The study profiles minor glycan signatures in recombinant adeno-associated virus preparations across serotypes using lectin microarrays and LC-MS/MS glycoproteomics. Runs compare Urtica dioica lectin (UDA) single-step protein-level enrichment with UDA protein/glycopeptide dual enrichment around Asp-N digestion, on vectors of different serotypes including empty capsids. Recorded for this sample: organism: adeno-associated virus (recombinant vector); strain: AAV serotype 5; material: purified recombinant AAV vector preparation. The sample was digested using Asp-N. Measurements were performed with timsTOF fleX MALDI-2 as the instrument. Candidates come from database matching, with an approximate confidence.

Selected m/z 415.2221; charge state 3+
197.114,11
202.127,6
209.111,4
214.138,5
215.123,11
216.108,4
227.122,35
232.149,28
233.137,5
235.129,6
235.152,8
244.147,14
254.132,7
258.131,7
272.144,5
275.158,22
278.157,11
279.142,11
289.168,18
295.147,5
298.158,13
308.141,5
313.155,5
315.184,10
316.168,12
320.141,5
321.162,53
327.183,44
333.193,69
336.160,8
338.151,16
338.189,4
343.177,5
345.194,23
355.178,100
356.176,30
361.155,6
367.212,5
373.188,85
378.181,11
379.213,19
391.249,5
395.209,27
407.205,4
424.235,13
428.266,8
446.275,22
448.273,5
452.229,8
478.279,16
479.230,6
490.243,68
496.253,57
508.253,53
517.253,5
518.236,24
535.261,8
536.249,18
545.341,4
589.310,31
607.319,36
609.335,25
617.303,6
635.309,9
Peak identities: y2 +RY 338.189, y3 +G 395.209, y4 +T 496.253, y5 +L 609.335, b3 +ESR 373.188, b4 +Y 536.249, b5 +V 635.309, y2-NH3 321.162, y3-NH3 378.181, y4-NH3 479.230, b3-H2O 355.178, b4-H2O 518.236, b5-H2O 617.303, a3 345.194, a4 508.253, a5 607.319, internal SRY 407.205, internal LTGR 428.266
First choice: ESRYVLTGRY, probability 99%
Explained intensity: 45%
Bonds covered: 6 of 9
Precursor neutral mass: 1242.644 Da